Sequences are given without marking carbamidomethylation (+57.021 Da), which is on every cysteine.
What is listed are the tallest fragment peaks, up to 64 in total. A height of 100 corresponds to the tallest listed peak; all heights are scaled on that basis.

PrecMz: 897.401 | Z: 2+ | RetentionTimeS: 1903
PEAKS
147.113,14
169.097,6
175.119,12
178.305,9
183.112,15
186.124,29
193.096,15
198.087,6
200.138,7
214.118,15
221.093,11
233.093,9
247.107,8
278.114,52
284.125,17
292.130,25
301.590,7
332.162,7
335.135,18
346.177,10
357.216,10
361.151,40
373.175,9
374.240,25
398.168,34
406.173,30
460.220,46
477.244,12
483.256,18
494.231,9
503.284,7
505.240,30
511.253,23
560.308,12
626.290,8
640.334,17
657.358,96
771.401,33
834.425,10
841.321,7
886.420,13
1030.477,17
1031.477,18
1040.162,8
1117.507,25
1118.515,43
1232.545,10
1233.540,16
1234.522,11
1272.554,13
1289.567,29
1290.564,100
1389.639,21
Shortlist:
- AGYNVGDSGSN[+0.9840]NPGENIK | 95%
Modified residues: deamidation on N11 | Formula: C73H112N22O31 | Calculated monoisotopic mass: 1792.7864 Da | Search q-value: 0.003 | Measured neutral mass: 1792.787 Da
Interpreted peaks: y1 at 147.113 | y3 at 374.240 | y4 at 503.284 | y5 at 560.308 | y6 at 657.358 | y7 at 771.401 | y8 at 886.420 | y10 at 1030.477 | y11 at 1117.507 | y12 at 1232.545 | y13 at 1289.567 | b3 at 292.130 | b4 at 406.173 | b5 at 505.240 | y3-NH3 at 357.216 | y6-NH3 at 640.334 | a5 at 477.244 | PGE internal at 284.125 | GYN internal at 335.135 | NPGE internal at 398.168 | PGENI internal at 511.253 | y10 M+1 at 1031.477

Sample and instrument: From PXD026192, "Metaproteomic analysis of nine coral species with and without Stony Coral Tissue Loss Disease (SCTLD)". Sample details: organism: Meandrina meandrites; material: coral nubbin (tissue with skeleton). The peptides come from proteins digested with trypsin. Analysis was carried out on Orbitrap Fusion Lumos.